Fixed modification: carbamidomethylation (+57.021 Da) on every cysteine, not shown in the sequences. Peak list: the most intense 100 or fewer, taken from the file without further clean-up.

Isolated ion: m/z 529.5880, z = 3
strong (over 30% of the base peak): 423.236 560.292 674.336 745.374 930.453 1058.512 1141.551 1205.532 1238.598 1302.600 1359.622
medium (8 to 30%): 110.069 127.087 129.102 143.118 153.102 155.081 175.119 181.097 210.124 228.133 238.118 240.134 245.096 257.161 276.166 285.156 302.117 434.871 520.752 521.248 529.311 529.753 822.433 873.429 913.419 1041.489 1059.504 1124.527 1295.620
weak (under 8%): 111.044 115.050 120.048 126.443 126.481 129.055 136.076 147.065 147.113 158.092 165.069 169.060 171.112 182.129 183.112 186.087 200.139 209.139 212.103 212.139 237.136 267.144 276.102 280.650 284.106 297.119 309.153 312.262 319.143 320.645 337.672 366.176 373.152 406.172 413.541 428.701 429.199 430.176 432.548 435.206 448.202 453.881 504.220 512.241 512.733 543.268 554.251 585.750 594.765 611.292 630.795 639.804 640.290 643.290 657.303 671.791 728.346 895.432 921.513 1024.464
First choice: GGLGPM(+15.99)QGQANHFTR, 0.98
Elemental formula: C66H103N23O21S; Monoisotopic mass: 1585.7420 Da; Precursor error: +0.1 ppm; Cleavages seen: 12 of 14; Protein: Glutathione S-transferase (SMACR_04477, A0A8S9A1Q6); Protein's organism: Sordaria macrospora; Neutral mass: 1585.742 Da; Termini: one end was not made by the enzyme
What each peak is:
mz,ion
175.12,y1+
276.17,y2+
423.24,y3+
560.29,y4+
280.65,y4++
674.34,y5+
337.67,y5++
745.37,y6+
873.43,y7+
930.45,y8+
1058.51,y9+
1302.60,y11+
1359.62,y12+
453.88,y12+++
115.05,b2+
228.13,b3+
285.16,b4+
657.30,b7+
913.42,b10+
158.09,y1-NH3+
543.27,y4-NH3+
728.35,y6-NH3+
1041.49,y9-NH3+
520.75,y9-H2O++
521.25,y9-NH3++
1141.55,y10-CH4SO+
594.77,y10-NH3++
1238.60,y11-CH4SO+
643.29,y11-NH3++
1295.62,y12-CH4SO+
210.12,b3-H2O+
267.14,b4-H2O+
200.14,a3+
257.16,a4+
127.09,internal-GP-CO
143.12,internal-GL-CO
155.08,internal-GP
171.11,internal-GL
186.09,internal-QG
245.10,internal-PM(+15.99)
276.10,internal-M(+15.99)Q
302.12,internal-GPM(+15.99)
373.15,internal-PM(+15.99)Q
430.18,internal-GPM(+15.99)Q

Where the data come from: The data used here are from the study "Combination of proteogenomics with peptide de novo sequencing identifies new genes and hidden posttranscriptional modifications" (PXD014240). The sample originates from Sordaria macrospora. Conditions of this sample: strain: R19027 (wild type); genotype: wild type; genome: PRJNA391581; material: mycelium; time: 7 days; medium: BMM liquid medium; method: trypsin digestion, pH 8. Protease: trypsin.